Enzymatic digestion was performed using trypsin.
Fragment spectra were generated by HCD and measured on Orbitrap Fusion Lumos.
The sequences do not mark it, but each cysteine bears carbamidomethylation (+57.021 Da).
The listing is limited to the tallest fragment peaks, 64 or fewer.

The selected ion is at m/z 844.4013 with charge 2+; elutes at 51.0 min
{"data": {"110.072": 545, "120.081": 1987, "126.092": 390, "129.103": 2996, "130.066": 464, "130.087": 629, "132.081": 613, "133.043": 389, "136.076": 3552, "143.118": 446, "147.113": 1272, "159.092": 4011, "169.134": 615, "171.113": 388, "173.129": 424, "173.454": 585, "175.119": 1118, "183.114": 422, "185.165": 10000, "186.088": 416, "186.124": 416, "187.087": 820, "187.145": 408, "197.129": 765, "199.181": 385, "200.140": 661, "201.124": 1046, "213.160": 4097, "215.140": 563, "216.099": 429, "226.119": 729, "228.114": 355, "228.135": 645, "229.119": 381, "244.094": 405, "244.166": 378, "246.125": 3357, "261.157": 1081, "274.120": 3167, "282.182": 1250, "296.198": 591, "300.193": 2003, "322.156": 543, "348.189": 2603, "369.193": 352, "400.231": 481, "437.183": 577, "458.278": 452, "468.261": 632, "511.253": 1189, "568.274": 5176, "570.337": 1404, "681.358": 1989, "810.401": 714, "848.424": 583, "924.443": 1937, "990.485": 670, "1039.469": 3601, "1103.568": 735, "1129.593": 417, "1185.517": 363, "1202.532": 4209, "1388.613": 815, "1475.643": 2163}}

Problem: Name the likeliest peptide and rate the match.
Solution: IVSWYDNEIGYSNK - very strong, 99%

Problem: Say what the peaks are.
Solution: {"y1": 147.113, "y2": 261.157, "y3": 348.189, "y4": 511.253, "y5": 568.274, "y6": 681.358, "y7": 810.401, "y8": 924.443, "y9": 1039.469, "y10": 1202.532, "y11": 1388.613, "y12": 1475.643, "b2": 213.160, "b3": 300.193, "y1-H2O": 129.103, "y1-NH3": 130.087, "y10-NH3": 1185.517, "b3-H2O": 282.182, "b4-H2O": 468.261, "a2": 185.165, "int. IG-CO": 143.118, "int. IG": 171.113, "int. NE-CO": 216.099, "int. NE": 244.094, "int. SW-CO": 246.125, "int. SW": 274.120, "int. SWY": 437.183, "Imm-Y": 136.076, "Imm-W": 159.092}

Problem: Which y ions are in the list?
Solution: y1, y2, y3, y4, y5, y6, y7, y8, y9, y10, y11 and y12.